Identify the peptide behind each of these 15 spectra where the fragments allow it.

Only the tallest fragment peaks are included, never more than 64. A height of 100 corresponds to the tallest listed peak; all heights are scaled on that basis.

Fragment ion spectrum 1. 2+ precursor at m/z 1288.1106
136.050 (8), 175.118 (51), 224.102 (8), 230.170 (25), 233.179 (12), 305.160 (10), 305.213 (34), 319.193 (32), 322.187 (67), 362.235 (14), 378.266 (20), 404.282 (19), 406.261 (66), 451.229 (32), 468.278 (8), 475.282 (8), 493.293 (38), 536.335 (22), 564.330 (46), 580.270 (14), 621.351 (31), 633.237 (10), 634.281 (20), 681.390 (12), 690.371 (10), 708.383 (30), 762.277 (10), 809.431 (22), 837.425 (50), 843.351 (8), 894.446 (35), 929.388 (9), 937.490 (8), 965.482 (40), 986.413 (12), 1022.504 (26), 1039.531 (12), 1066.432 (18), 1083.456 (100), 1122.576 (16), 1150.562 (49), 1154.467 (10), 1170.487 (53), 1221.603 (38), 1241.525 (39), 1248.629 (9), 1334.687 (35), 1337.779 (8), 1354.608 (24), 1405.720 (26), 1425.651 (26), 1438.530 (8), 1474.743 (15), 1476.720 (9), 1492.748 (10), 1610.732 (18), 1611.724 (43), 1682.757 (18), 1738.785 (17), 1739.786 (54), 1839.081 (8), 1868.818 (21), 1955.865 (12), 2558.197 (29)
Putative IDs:
* [+304.2071]-TSAGSEGAGQALASPGSC[+45.9877]LEEFR (confidence 90%)
Neutral mass: 2574.207 Da
Fragment annotation: 1083.46 = y9, 322.19 = y2, 406.26 = b1, 1170.49 = y10, 175.12 = y1, 837.43 = b6, 1150.56 = b10, 564.33 = b3, 965.48 = b8, 1241.53 = y11, 493.29 = b2, 1221.60 = b11, 894.45 = b7, 1334.69 = b12, 305.21 = intact tag, 451.23 = y3, 621.35 = b4, 708.38 = b5, 1405.72 = b13, 1022.50 = b9, 1425.65 = y13, 1354.61 = y12, 809.43 = a6, 536.34 = a3, 378.27 = a1, 1066.43 = y9-NH3, 1610.73 = y15, 1738.79 = y17, 1474.74 = b14-H2O, 580.27 = y4, 986.41 = y8, 305.16 = y2-NH3, 690.37 = b5-H2O, 633.24 = internal PGSC[+45.9877]LE, 1492.75 = b14, 929.39 = y7, 475.28 = b2-H2O, 937.49 = a8

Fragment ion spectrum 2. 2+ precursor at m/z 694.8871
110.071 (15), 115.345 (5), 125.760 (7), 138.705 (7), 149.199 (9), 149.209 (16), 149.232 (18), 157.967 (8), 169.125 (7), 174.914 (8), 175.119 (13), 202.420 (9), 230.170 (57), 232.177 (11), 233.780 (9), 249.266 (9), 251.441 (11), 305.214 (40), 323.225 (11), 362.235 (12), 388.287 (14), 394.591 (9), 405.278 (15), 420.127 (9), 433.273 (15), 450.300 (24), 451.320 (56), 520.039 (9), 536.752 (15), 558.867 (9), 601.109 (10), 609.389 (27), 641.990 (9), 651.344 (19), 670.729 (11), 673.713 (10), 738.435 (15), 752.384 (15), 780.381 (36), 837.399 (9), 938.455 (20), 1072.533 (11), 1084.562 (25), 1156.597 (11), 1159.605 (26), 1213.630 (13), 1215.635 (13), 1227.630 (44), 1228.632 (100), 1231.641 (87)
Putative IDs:
* [+304.2071]-GAW[+31.9898]EGTK[+304.2071] (confidence 90%)
Chemical formula: C49[13C]14H99N11[15N]4O19; Cleavages seen: 6 of 6; Neutral mass: 1387.760 Da
Fragment annotation: 451.32 = y1, 305.21 = intact tag, 780.38 = b4, 609.39 = y3, 938.46 = b6, 651.34 = b3, 433.27 = b2, 405.28 = a2, 738.44 = y4, 362.24 = b1, 837.40 = b5

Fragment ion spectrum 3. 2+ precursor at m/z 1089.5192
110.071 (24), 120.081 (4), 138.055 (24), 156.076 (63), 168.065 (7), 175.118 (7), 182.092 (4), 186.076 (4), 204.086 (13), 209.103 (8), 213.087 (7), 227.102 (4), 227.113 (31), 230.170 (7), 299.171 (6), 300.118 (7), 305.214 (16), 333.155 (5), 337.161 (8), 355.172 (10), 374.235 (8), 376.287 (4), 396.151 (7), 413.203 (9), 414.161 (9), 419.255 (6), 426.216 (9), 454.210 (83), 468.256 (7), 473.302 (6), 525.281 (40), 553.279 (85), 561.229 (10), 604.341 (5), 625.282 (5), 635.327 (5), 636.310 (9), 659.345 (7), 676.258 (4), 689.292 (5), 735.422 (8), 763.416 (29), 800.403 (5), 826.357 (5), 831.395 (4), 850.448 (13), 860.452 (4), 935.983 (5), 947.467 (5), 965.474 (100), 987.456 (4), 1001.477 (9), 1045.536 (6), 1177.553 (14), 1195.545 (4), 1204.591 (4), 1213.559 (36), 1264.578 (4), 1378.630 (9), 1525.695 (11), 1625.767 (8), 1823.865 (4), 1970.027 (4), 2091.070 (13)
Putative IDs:
* [+304.2071]-C[+45.9877]VPLSDPDSNFQGLQAH (confidence 90%)
Neutral mass: 2177.024 Da
Fragment annotation: 965.47 = b6, 553.28 = b2, 454.21 = b1, 156.08 = y1, 525.28 = y5, 1213.56 = y11, 227.11 = y2, 763.42 = b4, 110.07 = immonium H, 305.21 = intact tag, 1177.55 = b8, 850.45 = b5, 1525.70 = b11, 561.23 = internal PDSNF, 355.17 = y3, 414.16 = internal PDSN, 413.20 = internal PLSD, 426.22 = a1, 1378.63 = b10, 1001.48 = y9, 636.31 = y6-NH3, 209.10 = y2-H2O, 337.16 = y3-H2O, 735.42 = a4, 1625.77 = y15, 468.26 = y4, 213.09 = internal DP, 300.12 = internal SDP, 299.17 = internal QGL, 689.29 = internal PDSNFQ, 333.16 = internal FQG, 947.47 = b6-H2O, 800.40 = y7, 625.28 = internal PLSDPD, 120.08 = immonium F, 1195.55 = y11-H2O, 1264.58 = b9, 1823.87 = b14

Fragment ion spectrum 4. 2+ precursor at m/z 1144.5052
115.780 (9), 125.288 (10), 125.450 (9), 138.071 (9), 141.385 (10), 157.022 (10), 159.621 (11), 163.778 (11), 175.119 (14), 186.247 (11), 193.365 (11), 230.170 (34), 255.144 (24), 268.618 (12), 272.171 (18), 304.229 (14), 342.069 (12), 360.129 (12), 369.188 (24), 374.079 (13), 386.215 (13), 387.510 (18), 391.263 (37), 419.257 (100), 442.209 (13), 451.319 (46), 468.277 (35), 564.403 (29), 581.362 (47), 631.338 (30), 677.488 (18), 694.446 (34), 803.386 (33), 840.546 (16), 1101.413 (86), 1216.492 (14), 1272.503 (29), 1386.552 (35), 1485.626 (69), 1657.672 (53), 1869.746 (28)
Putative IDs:
* [+304.2071]-NPDGDVNGPW[+31.9898]C[+45.9877]YTTNPR (confidence 35%)
Neutral mass: 2286.996 Da
Fragment annotation: 419.26 = b1, 1101.41 = y8-NH3, 1485.63 = y12, 1657.67 = y14, 391.26 = a1, 1386.55 = y11, 803.39 = b5, 631.34 = b3, 1272.50 = y10, 1869.75 = y16, 369.19 = y3-NH3, 255.14 = y2-NH3, 272.17 = y2, 175.12 = y1, 386.22 = y3

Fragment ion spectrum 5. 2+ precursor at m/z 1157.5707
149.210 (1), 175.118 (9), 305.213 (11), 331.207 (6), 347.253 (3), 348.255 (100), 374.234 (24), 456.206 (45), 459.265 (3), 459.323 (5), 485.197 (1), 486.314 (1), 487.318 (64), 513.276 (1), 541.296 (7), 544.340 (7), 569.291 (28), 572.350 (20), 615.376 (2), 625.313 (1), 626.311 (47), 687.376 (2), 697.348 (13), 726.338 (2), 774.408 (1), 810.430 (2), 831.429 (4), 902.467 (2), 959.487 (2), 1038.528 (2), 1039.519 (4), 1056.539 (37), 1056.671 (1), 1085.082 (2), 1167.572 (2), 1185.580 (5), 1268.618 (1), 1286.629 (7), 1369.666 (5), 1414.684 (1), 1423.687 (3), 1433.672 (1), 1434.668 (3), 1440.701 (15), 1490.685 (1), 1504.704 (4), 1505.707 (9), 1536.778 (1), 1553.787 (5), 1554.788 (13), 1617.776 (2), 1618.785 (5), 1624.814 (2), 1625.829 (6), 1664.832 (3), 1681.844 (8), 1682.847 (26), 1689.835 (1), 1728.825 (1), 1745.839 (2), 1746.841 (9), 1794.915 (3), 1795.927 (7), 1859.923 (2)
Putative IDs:
* [+304.2071]-C[+47.9847]IGAIAM[+15.9949]TEPGAGSDLQGVR (confidence 40%)
Neutral mass: 2313.127 Da
Fragment annotation: 626.31 = b3, 456.21 = b1, 1056.54 = y11, 569.29 = b2, 572.35 = y5, 1440.70 = y15-CH4SO, 697.35 = b4, 305.21 = intact tag, 175.12 = y1, 1681.84 = y18-CH4SO, 541.30 = a2, 1286.63 = y13, 331.21 = y3, 1553.79 = y16-CH4SO, 1369.67 = y14-CH4SO, 1185.58 = y12, 1039.52 = y11-NH3, 831.43 = y8, 1504.70 = y15, 459.27 = y4, 810.43 = b5, 1745.84 = y18, 687.38 = y6, 1624.81 = y17-CH4SO, 902.47 = y9, 1167.57 = y12-H2O, 1617.78 = y16, 1038.53 = y11-H2O, 959.49 = y10, 774.41 = y7, 1268.62 = y13-H2O, 485.20 = internal PGAGSD, 1433.67 = y14, 1728.83 = y18-NH3

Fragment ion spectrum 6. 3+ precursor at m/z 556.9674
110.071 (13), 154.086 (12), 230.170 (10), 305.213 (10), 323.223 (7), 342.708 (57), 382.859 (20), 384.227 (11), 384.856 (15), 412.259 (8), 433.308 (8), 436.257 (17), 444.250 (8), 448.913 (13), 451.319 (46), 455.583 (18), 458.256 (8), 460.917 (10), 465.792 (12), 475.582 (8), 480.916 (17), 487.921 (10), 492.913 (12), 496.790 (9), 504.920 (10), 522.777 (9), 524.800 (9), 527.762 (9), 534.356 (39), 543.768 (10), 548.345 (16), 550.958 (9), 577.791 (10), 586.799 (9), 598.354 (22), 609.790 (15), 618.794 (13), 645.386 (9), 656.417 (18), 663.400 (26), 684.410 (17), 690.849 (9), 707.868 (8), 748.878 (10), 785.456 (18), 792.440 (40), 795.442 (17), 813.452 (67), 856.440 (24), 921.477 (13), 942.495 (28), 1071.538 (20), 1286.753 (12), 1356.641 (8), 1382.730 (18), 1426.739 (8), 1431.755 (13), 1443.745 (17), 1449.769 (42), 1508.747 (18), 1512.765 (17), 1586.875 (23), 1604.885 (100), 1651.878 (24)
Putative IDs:
* K[+304.2071]NHEEEM[+15.9949]K[+304.2071] (confidence 65%)
* [+304.2071]-KNHEEEM[+15.9949]K[+304.2071] (confidence 20%)
These differ only in where the modification sits.
Neutral mass: 1667.880 Da
Fragment annotation (best match): 813.45 = b4, 342.71 = b3++, 451.32 = y1, 792.44 = y4-CH4SO, 534.36 = y2-CH4SO, 942.50 = b5, 663.40 = y3-CH4SO, 856.44 = y4, 598.35 = y2, 1071.54 = b6, 785.46 = a4, 656.42 = a3, 795.44 = b4-H2O, 684.41 = b3, 609.79 = b7++, 618.79 = y7++, 921.48 = y5-CH4SO, 110.07 = immonium H, 305.21 = intact tag, 550.96 = p-H2O+++, 586.80 = y7-CH4SO++, 527.76 = b6-NH3++, 433.31 = y1-H2O

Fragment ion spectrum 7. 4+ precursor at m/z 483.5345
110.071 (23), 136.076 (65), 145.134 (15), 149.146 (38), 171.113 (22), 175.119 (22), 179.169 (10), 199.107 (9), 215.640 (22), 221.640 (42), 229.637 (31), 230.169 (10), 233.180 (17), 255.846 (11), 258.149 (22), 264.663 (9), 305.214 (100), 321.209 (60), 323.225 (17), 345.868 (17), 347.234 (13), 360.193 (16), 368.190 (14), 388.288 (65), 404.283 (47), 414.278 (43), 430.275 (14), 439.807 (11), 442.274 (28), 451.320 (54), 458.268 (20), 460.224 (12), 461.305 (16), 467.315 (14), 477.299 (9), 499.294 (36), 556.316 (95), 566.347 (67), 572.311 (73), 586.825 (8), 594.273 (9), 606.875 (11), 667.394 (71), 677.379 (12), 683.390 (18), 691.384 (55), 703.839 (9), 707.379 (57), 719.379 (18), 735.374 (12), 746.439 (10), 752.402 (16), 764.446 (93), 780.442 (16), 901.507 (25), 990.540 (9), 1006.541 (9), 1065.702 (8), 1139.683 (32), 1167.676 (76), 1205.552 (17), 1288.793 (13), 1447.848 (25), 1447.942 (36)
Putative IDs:
* [+304.2071]-H[+15.9949]GGYK[+304.2071]PTDK[+304.2071] (confidence 60%)
* [+304.2071]-HGGYK[+304.2071]P[+15.9949]TDK[+304.2071] (confidence 10%)
These differ only in where the modification sits.
Neutral mass: 1930.109 Da
Fragment annotation (best match): 305.21 = intact tag, 764.45 = y4, 1167.68 = b5, 572.31 = b3, 667.39 = y3, 566.35 = y2, 136.08 = immonium Y, 707.38 = a4, 451.32 = y1, 1139.68 = a5, 229.64 = b1++, 110.07 = immonium H, 258.15 = b2++, 458.27 = b1, 683.39 = b7++, 430.28 = a1, 368.19 = b4++, 735.37 = b4, 746.44 = y4-H2O

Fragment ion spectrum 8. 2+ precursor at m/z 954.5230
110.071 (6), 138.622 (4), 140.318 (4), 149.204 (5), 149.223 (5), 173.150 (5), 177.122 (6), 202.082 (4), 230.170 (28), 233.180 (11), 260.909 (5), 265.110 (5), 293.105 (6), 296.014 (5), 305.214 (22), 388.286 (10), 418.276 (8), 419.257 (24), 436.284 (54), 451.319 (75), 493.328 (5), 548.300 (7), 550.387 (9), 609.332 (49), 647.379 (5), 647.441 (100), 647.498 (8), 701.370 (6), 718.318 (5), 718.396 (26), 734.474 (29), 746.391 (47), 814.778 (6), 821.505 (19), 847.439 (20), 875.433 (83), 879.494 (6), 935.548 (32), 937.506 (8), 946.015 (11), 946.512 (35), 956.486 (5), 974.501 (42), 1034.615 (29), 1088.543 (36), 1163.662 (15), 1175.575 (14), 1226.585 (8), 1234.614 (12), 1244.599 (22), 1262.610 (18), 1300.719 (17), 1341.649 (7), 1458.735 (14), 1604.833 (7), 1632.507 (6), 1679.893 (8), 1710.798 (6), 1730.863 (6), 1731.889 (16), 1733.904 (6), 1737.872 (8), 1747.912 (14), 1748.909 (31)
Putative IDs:
* [+304.2071]-N[+0.9840]WHEVNSSPVK[+304.2071] picked at isotope +2 (confidence 60%)
* [+304.2071]-NWHEVNSSPVK[+304.2071] picked at isotope +3 (confidence 25%)
A deamidated peptide is hard to tell from a heavier isotope of the unmodified one.
Neutral mass: 1907.031 Da (M+2 peak)
Fragment annotation (best match): 647.44 = y3, 451.32 = y1, 935.55 = y6, 1034.62 = y7, 734.47 = y4, 305.21 = intact tag, 821.51 = y5, 1300.72 = y9, 1163.66 = y8, 550.39 = y2, 110.07 = immonium H

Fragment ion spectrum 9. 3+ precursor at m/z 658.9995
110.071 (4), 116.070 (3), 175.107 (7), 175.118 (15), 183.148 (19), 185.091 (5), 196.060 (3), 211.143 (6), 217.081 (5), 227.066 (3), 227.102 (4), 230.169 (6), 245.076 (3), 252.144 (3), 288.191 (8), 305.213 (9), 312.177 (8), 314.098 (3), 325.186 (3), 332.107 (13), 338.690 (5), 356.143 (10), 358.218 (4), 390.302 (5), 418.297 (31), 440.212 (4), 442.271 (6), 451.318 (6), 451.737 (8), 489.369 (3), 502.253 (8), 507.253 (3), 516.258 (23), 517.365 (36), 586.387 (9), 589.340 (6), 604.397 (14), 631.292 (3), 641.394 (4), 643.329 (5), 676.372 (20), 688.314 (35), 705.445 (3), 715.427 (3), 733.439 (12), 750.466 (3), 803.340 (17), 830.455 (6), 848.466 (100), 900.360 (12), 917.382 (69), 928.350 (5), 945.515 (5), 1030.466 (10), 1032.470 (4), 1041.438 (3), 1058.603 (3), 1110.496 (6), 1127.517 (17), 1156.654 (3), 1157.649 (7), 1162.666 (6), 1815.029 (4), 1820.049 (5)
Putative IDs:
* [+304.2071]-LVSEDPINDGEW[+3.9949]HR (confidence 90%)
Chemical formula: C79[13C]7H132N22[15N]2O29; Cleavages seen: 13 of 13; Neutral mass: 1973.977 Da
Fragment annotation: 848.47 = b5, 917.38 = y7, 517.37 = b2, 688.31 = y5, 418.30 = b1, 183.15 = internal PI-CO, 1127.52 = y9, 803.34 = y6, 175.12 = y1, 604.40 = b3, 332.11 = internal SED, 900.36 = y7-NH3, 733.44 = b4, 1030.47 = y8, 586.39 = b3-H2O, 305.21 = intact tag, 312.18 = y2, 502.25 = y3, 211.14 = internal PI, 830.46 = b5-H2O, 1110.50 = y9-NH3, 945.52 = b6, 390.30 = a1, 217.08 = internal SE, 110.07 = immonium H, 440.21 = internal DPIN, 715.43 = b4-H2O, 245.08 = internal ED, 631.29 = y4, 1058.60 = b7, 325.19 = internal PIN, 489.37 = a2, 314.10 = internal SED-H2O, 705.45 = a4, 227.07 = internal ED-H2O

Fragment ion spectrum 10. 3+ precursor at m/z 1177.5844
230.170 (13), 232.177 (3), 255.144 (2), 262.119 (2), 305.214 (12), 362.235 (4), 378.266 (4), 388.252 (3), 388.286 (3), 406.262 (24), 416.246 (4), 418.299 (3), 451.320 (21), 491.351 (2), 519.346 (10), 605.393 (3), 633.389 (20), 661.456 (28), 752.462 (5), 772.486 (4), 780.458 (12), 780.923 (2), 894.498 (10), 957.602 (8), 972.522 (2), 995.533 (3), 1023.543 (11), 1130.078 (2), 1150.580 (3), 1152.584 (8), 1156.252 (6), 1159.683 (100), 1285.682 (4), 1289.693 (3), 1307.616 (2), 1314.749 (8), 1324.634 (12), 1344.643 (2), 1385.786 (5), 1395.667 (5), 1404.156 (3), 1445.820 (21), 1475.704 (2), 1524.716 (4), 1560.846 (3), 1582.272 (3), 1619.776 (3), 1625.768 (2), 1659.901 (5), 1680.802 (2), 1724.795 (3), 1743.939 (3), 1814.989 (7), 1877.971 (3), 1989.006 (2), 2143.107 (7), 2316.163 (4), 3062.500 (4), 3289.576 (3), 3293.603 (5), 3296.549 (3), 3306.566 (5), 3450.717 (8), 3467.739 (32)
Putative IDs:
* [+304.2071]-TLNFNEEGDAEEAM[+15.9949]VDNW[+31.9898]RPAQPLK[+304.2071] (confidence 85%)
Chemical formula: C140[13C]14H238N36[15N]4O52S; Cleavages seen: 18 of 24; Neutral mass: 3529.731 Da
Fragment annotation: 661.46 = y3, 406.26 = b1, 451.32 = y1, 1445.82 = y9, 633.39 = b3, 780.46 = b4, 305.21 = intact tag, 1324.63 = b9, 1023.54 = b6, 519.35 = b2, 894.50 = b5, 957.60 = y6, 1152.58 = b7, 1314.75 = y8-NH3, 2143.11 = y16-CH4SO, 1156.25 = p-CH4SO+++, 752.46 = a4, 1659.90 = y11, 1395.67 = b10, 772.49 = y4-NH3, 1524.72 = b11, 378.27 = a1, 1724.80 = b13, 1560.85 = y10, 605.39 = a3, 1877.97 = y13, 491.35 = a2, 780.92 = y10++, 1307.62 = b9-NH3, 1989.01 = y14-H2O, 262.12 = internal NF

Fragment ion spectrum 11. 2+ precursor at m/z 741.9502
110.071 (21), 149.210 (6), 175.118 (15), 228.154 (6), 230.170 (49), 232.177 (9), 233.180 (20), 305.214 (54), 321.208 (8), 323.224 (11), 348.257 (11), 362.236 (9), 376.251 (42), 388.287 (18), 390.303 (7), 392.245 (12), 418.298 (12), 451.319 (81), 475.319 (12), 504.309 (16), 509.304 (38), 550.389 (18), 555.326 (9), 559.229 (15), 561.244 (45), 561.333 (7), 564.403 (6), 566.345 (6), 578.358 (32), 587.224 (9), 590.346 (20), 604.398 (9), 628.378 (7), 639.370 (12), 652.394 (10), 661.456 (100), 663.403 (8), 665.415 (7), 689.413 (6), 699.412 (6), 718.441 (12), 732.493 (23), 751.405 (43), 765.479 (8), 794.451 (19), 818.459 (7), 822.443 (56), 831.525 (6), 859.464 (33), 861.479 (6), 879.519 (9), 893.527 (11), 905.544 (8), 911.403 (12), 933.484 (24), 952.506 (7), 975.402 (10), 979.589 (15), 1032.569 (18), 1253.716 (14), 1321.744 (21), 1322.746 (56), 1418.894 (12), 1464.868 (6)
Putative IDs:
* [+304.2071]-AQGW[+3.9949]APLK[+304.2071] (confidence 90%)
Chemical formula: C56[13C]14H113N13[15N]4O17; Cleavages seen: 7 of 7; Neutral mass: 1481.886 Da
Fragment annotation: 661.46 = y3, 451.32 = y1, 822.44 = b5, 305.21 = intact tag, 751.41 = b4, 376.25 = b1, 732.49 = y4, 794.45 = a5, 1032.57 = b7, 504.31 = b2, 979.59 = y6, 348.26 = a1, 905.54 = y5-NH3, 561.33 = b3, 564.40 = y2

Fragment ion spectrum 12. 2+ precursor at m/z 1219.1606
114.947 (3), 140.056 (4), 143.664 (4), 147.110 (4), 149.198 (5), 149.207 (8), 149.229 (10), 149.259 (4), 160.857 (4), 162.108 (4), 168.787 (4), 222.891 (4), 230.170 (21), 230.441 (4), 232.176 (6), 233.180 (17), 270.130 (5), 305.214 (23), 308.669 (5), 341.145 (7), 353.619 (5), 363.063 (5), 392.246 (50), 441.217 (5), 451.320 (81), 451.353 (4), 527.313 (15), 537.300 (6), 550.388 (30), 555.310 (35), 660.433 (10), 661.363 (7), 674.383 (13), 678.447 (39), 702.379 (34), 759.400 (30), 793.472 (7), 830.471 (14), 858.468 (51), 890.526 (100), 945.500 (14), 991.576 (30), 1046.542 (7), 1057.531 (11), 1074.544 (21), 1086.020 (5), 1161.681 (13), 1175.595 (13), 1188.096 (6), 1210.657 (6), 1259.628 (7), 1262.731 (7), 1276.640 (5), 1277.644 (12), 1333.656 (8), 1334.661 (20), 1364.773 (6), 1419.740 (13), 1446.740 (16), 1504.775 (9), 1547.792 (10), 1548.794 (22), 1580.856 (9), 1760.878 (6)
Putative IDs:
* [+304.2071]-SYFGVSETTGLTPDQVK[+304.2071] (confidence 99%)
Chemical formula: C97[13C]14H175N21[15N]4O35; Cleavages seen: 16 of 16; Neutral mass: 2436.307 Da
Fragment annotation: 890.53 = y5, 451.32 = y1, 858.47 = b5, 392.25 = b1, 678.45 = y3, 555.31 = b2, 702.38 = b3, 991.58 = y6, 759.40 = b4, 550.39 = y2, 305.21 = intact tag, 1074.54 = b7, 1446.74 = b11, 527.31 = a2, 830.47 = a5, 945.50 = b6, 1161.68 = y8, 674.38 = a3, 1175.60 = b8, 660.43 = y3-H2O, 1547.79 = b12, 1333.66 = b10, 793.47 = y4, 341.15 = internal PDQ, 1046.54 = a7, 1262.73 = y9, 537.30 = b2-H2O, 1210.66 = p-NH3++, 1276.64 = b9

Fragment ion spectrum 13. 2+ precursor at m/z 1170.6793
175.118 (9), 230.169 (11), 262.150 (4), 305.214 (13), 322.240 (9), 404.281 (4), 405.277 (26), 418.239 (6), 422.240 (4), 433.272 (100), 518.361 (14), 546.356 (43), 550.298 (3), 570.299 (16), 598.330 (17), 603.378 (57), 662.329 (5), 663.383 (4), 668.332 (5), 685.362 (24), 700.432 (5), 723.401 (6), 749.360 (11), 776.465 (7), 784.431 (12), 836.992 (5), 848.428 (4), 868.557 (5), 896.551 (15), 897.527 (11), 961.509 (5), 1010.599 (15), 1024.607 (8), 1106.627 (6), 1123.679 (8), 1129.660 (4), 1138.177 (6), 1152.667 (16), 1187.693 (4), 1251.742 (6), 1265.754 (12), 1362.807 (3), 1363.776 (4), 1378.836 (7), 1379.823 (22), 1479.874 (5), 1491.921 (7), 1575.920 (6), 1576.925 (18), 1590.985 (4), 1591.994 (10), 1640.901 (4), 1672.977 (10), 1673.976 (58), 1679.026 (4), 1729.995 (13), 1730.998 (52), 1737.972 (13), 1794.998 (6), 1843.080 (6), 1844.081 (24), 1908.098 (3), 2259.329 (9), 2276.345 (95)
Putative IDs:
* [+304.2071]-QLGPPVQQIILVSPM[+15.9949]GVSR picked at isotope +1 (confidence 80%)
* [+304.2071]-QLGPPVQQIILVSP[+15.9949]MGVSR picked at isotope +1 (confidence 20%)
These differ only in where the modification sits.
Neutral mass: 2339.344 Da (M+1 peak)
Fragment annotation (best match): 433.27 = b1, 1673.98 = y16-CH4SO iso1, 603.38 = b3, 1731.00 = y17-CH4SO iso1, 546.36 = b2, 405.28 = a1, 1844.08 = y18-CH4SO iso1, 685.36 = y7-CH4SO, 1576.93 = y15-CH4SO iso1, 598.33 = y6-CH4SO, 1152.67 = b8, 1010.60 = y10-CH4SO, 896.55 = b6, 518.36 = a2, 305.21 = intact tag, 1730.00 = y17-CH4SO, 1265.75 = b9, 784.43 = y8-CH4SO, 749.36 = y7, 1672.98 = y16-CH4SO, 1591.99 = b12 iso1, 175.12 = y1, 1123.68 = y11-CH4SO, 1024.61 = b7, 1491.92 = b11, 1378.84 = b10, 1843.08 = y18-CH4SO, 1575.92 = y15-CH4SO, 418.24 = y4, 1251.74 = y12-CH4SO, 1138.18 = p-CH4SO++, 868.56 = a6, 700.43 = b4, 662.33 = y6, 961.51 = y9, 262.15 = y2, 848.43 = y8, 422.24 = internal PPVQ, 663.38 = internal PPVQQI, 1590.99 = b12, 550.30 = internal PPVQQ

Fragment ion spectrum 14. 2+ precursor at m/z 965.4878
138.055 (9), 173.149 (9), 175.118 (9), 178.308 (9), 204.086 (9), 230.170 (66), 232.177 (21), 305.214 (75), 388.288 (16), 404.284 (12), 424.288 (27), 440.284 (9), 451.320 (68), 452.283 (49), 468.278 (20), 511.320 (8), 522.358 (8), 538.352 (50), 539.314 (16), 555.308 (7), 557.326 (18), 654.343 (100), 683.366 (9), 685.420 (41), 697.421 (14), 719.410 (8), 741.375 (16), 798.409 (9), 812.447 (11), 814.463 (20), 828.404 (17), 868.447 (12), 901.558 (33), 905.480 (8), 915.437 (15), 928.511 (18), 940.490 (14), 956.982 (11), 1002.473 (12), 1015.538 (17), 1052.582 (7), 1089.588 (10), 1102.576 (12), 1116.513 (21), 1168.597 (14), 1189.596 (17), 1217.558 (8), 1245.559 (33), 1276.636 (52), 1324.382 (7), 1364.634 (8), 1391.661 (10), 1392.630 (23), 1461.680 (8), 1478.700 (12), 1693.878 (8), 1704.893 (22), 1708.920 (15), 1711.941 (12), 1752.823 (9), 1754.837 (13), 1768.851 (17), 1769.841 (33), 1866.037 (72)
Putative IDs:
* [+304.2071]-FSN[+0.9840]SSSSNEFSK[+304.2071] (confidence 99%)
Chemical formula: C71[13C]14H130N16[15N]4O30; Cleavages seen: 11 of 11; Neutral mass: 1928.961 Da
Fragment annotation: 654.34 = b3, 305.21 = intact tag, 451.32 = y1, 1276.64 = y9, 538.35 = y2, 452.28 = b1, 685.42 = y3, 1245.56 = b9, 424.29 = a1, 1392.63 = b10, 1116.51 = b8, 814.46 = y4, 928.51 = y5, 828.40 = b5, 1189.60 = y8, 1015.54 = y6, 539.31 = b2, 741.38 = b4, 915.44 = b6, 1478.70 = y11, 1102.58 = y7, 1002.47 = b7, 956.98 = p-NH3++, 1391.66 = y10, 1217.56 = a9, 511.32 = a2, 1364.63 = a10, 1461.68 = y11-NH3

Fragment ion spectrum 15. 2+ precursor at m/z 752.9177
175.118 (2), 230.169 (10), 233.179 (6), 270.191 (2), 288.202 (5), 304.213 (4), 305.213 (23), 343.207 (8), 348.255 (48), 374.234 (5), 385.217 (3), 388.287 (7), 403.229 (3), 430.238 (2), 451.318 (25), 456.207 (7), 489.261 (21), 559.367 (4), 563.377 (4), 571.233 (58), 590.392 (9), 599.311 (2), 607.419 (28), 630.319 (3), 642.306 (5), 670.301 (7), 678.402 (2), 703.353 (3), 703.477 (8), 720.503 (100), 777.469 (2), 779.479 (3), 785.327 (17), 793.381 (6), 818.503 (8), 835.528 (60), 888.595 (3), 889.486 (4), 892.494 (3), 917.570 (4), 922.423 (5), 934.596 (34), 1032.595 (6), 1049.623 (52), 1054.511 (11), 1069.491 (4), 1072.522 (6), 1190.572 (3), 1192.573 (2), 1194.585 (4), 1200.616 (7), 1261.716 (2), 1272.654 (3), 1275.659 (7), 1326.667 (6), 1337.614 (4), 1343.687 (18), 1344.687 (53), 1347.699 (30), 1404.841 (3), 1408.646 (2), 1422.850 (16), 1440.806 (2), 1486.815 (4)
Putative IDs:
* [+304.2071]-C[+47.9847]DVDIRK[+304.2071] (confidence 40%)
Neutral mass: 1503.821 Da
Fragment annotation: 720.50 = y3, 835.53 = y4, 571.23 = b2, 1049.62 = y6, 934.60 = y5, 607.42 = y2, 451.32 = y1, 305.21 = intact tag, 785.33 = b4, 1054.51 = b6, 590.39 = y2-NH3, 703.48 = y3-NH3, 818.50 = y4-NH3, 456.21 = b1, 670.30 = b3, 1032.60 = y6-NH3, 642.31 = a3, 917.57 = y5-NH3, 385.22 = internal DIR, 270.19 = internal IR

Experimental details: The sample was obtained from Mus musculus. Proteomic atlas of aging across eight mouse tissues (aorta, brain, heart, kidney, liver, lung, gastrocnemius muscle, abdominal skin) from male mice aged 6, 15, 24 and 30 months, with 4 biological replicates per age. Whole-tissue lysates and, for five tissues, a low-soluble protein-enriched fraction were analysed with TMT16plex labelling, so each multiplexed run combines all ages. Digested with trypsin. Acquisition was done on Orbitrap Fusion Lumos.